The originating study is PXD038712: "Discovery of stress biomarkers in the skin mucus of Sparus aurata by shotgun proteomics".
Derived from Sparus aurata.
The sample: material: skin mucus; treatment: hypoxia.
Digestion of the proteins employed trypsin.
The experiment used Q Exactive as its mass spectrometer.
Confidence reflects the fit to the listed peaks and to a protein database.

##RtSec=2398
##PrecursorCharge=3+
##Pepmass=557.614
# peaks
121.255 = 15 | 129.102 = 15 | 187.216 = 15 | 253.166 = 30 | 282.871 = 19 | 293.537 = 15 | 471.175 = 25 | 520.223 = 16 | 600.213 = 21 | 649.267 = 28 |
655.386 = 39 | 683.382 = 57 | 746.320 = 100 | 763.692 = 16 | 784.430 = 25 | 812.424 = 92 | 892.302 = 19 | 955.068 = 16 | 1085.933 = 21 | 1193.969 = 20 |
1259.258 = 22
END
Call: LRVENAELPEDEEK
Match probability: 90%
Also possible: none found
Calculated monoisotopic mass: 1669.8159 Da | Intensity explained: 68% | Cleavages seen: 5 of 13 | Species: Sparus aurata | Observed mass: 1669.820 Da | Residues whose order the peaks leave open: L1-A6, D11-K14
What each peak is: y4+ 520.223, y5+ 649.267, y6+ 746.320, b6+ 683.382, b7+ 812.424, y1-H2O+ 129.102, b2-NH3+ 253.166, a6+ 655.386, a7+ 784.430, int. PEDEE 600.213